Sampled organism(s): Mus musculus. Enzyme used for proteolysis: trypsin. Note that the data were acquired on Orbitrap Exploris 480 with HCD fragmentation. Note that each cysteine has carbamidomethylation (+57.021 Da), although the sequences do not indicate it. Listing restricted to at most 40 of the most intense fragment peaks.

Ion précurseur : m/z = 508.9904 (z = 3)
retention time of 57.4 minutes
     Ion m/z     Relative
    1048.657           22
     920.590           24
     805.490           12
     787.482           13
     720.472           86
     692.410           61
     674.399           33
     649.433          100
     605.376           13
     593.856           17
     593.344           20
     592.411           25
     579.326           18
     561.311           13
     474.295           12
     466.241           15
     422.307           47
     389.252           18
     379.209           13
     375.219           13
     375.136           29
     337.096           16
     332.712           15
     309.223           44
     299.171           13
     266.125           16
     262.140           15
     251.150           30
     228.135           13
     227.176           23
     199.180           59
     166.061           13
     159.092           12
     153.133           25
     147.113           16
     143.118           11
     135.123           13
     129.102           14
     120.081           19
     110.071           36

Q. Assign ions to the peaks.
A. y1+ (153.133), y3+ (309.223), y4+ (422.307), y6+ (592.411), y7+ (649.433), y8+ (720.472), y10+ (920.590), y11+ (1048.657), b2+ (227.176), b5+ (605.376), b6+ (692.410), b7+ (805.490), y1-H2O+ (135.123), b6-H2O+ (674.399), b7-H2O+ (787.482), a2+ (199.180), int. GGI (228.135), int. IH (251.150), int. HQ (266.125), int. LAGG (299.171), int. IHQ (379.209), int. IHQS (466.241), immonium H (110.071)

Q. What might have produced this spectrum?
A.
1. LLIHQSLAGGIIGVK(+6)	almost certain